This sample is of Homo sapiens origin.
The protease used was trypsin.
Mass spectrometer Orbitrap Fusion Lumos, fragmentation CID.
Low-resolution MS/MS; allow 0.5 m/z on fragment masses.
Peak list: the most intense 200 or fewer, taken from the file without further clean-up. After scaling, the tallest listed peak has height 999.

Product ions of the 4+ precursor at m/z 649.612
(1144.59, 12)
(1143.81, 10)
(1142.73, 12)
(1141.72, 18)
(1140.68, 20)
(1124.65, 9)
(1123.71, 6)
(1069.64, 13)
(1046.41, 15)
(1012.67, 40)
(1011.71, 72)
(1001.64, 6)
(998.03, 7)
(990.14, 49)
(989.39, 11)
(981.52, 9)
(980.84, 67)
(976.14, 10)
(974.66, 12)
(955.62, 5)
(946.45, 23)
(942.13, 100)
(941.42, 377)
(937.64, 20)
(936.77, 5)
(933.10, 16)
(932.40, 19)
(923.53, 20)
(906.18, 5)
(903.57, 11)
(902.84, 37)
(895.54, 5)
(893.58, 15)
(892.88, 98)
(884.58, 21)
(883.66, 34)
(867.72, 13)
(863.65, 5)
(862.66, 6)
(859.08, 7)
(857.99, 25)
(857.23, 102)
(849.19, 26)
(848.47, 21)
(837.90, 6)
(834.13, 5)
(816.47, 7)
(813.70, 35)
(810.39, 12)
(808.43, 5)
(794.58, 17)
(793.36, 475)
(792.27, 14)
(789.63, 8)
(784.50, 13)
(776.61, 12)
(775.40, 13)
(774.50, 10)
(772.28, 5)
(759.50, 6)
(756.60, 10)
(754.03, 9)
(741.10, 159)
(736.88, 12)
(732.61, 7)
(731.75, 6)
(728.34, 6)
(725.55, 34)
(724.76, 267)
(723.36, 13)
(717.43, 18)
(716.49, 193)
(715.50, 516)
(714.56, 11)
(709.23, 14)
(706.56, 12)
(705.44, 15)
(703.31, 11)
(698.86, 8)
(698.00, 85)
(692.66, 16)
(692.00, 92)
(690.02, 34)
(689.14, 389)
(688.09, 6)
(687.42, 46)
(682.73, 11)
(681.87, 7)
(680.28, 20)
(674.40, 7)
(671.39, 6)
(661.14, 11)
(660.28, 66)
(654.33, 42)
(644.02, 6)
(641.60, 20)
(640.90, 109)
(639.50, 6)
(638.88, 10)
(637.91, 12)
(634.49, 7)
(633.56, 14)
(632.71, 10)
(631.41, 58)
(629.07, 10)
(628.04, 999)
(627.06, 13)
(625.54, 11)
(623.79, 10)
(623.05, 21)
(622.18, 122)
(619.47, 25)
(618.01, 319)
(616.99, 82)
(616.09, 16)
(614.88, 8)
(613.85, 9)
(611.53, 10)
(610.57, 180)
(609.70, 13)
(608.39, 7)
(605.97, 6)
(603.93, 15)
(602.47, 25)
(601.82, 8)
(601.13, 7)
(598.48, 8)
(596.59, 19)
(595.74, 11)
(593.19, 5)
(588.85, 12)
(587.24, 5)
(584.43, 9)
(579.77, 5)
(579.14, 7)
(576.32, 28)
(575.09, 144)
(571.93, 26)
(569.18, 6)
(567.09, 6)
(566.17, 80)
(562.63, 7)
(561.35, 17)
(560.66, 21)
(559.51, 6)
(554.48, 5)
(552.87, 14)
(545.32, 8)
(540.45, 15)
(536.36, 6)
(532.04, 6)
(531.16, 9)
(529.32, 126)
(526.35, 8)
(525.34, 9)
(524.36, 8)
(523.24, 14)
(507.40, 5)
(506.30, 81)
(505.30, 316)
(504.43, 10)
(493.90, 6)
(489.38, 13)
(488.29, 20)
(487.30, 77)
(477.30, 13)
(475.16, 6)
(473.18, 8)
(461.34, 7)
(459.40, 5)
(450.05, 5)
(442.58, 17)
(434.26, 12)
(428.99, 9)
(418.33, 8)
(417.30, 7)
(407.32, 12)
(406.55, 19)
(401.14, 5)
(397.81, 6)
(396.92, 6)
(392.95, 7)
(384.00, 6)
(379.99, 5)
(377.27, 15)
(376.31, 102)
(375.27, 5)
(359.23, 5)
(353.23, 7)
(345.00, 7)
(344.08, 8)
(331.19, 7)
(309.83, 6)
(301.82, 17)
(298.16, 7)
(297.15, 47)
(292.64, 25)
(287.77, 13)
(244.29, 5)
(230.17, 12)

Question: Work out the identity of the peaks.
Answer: 376.31 = y1, 689.14 = y10^2+, 724.76 = y11^2+, 793.36 = y12^2+, 529.32 = y12^3+, 857.23 = y13^2+, 892.88 = y14^2+, 941.42 = y15^2+, 628.04 = y15^3+, 602.47 = b4, 715.50 = b5, 1011.71 = b8, 575.09 = b9^2+, 610.57 = b10^2+, 741.10 = b19^3+, 505.30 = y2 or b3, 698.00 = y17^3+ or b18^3+, 377.27 = y1 isotope, 716.49 = b5 isotope, 1012.67 = b8 isotope

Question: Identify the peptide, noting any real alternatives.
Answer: [TMT6plex]-TSSPIPAQHAPRPYASSLEK[TMT6plex] (high)